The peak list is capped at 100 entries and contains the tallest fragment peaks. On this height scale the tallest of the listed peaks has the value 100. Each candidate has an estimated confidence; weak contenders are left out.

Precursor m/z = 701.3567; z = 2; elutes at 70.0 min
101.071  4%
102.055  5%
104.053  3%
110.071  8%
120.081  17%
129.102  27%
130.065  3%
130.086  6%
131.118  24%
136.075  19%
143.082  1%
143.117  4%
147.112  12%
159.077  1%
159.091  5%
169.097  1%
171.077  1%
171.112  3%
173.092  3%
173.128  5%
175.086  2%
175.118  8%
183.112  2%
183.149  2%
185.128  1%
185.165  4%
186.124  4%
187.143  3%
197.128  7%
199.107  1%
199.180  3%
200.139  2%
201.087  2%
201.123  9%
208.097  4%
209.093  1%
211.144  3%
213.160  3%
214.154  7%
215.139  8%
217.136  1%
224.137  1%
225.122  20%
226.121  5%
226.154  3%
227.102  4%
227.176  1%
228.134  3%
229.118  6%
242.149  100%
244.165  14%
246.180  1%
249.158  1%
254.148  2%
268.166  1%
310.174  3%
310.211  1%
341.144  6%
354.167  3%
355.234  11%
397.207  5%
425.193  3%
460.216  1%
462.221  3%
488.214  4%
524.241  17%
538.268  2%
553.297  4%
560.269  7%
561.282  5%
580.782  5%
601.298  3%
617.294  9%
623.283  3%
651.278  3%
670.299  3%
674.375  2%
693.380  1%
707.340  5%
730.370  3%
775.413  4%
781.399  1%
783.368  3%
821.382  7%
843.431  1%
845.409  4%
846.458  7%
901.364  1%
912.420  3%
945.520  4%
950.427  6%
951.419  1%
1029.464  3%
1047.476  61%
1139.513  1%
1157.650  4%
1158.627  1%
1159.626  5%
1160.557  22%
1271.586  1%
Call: LQLPENFYSYK, probability 0.99
Formula: C67H96N14O19
Theoretical neutral mass: 1400.6976 Da
Error: +0.9 ppm
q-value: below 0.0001
Source protein: E3 SUMO-protein ligase RanBP2 (100120774, A0A7M7H287)
Location: 2135-2145
Precursor neutral mass: 1400.699 Da
Order taken from the database: L1-Q2
Peak assignments:
147.112: y1
310.174: y2
397.207: y3
560.269: y4
707.340: y5
821.382: y6
950.427: y7
1047.476: y8
524.241: y8^2
1160.557: y9
580.782: y9^2
242.149: b2
355.234: b3
129.102: y1-18
130.086: y1-17
1029.464: y8-18
1271.586: y10-17
224.137: b2-18
225.122: b2-17
214.154: a2
183.149: internal LP-28
199.107: internal PE-28
209.093: internal PE-18
211.144: internal LP
227.102: internal PE
341.144: internal PEN
488.214: internal PENF
651.278: internal PENFY
101.071: immonium Q
102.055: immonium E
120.081: immonium F
136.075: immonium Y
Looks chimeric with: VNHGFDIESTGVATIVDAEK/3 at m/z 701.35, with y4 462.221, y5 561.282, y6 674.375, y7 775.413, y8 846.458, b8 912.420, y9 945.520

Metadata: Sample: Nasonia vitripennis. Proteomic profiling of heads, legs and testes of Nasonia vitripennis males across four successive pupal stages (white, red-eyed white, bicolor, black nymph), with a focus on testis differentiation. Each tissue and stage was sampled as three independent pools of 64 wasps. Digestion protease: trypsin. Acquisition instrument: Q Exactive HF.